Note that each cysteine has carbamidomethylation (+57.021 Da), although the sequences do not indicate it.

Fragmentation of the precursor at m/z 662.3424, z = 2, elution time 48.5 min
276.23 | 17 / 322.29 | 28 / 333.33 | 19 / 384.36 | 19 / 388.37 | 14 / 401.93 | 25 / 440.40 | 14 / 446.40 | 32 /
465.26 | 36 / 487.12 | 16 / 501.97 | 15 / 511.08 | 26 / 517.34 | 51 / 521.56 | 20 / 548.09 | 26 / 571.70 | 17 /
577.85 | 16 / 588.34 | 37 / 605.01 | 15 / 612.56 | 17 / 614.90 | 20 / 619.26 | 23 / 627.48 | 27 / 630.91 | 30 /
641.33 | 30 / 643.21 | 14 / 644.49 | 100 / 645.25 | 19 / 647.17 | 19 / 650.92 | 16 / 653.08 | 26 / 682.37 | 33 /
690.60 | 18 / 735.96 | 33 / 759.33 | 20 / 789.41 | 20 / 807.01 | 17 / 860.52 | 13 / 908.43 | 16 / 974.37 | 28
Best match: WYDTVAAALASR [fairly confident, 90%]
Calculated monoisotopic mass: 1322.6619 Da | Error: +6.3 ppm | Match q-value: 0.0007 | Measured neutral mass: 1322.670 Da
Peaks accounted for: {"a2": 322.29, "y3": 333.33, "y4": 446.40, "b3": 465.26, "y5": 517.34, "y6": 588.34, "y7-H2O": 641.33, "b5-H2O": 647.17, "b7-H2O": 789.41, "b8-H2O": 860.52, "y10": 974.37}

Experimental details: Sample: Oryza sativa. Sample conditions: material: undifferentiated cultured cells; extract: tryptic digest; fraction: SCX flow-through. Enzyme: trypsin. The fragmentation method was CID, and the measurements were made on LTQ Orbitrap. Expect fragment mass errors of up to 0.5 m/z.